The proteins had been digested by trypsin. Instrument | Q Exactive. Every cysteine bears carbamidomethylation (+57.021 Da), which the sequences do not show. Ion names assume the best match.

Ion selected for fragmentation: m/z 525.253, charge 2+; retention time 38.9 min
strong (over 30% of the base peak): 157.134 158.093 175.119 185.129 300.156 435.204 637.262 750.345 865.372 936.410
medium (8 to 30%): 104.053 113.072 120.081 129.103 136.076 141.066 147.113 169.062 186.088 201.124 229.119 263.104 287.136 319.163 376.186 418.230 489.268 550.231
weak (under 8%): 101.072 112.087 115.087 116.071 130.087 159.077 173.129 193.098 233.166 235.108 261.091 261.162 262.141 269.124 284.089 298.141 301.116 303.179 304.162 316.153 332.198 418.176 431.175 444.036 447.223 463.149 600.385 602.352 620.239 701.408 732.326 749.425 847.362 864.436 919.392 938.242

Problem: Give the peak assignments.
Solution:
y1 +R: 175.119
y2 +E: 304.162
y3 +M: 435.204
y4 +D: 550.231
y5 +S: 637.262
y6 +L: 750.345
y7 +D: 865.372
y8 +A: 936.410
b2 +IA: 185.129
b3 +D: 300.156
y1-NH3: 158.093
y2-NH3: 287.136
y3-NH3: 418.176
y5-NH3: 620.239
y7-H2O: 847.362
y8-NH3: 919.392
a2: 157.134
internal LS-CO: 173.129
internal LS: 201.124
internal DL: 229.119
internal ME: 261.091
internal DLS-H2O: 298.141
internal DLS: 316.153
internal DLSD: 431.175
internal SDME: 463.149
immonium M: 104.053
immonium R-NH3: 112.087

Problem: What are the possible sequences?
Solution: IADLSDMER (confidence 99%)
Another precursor seems to contribute: NADFIAVGDK [z=2] - y1 147.113, b2 186.088, y2 262.141, b3 301.116, y3 319.163, y4 418.230, y5 489.268, y6 602.352, y7 749.425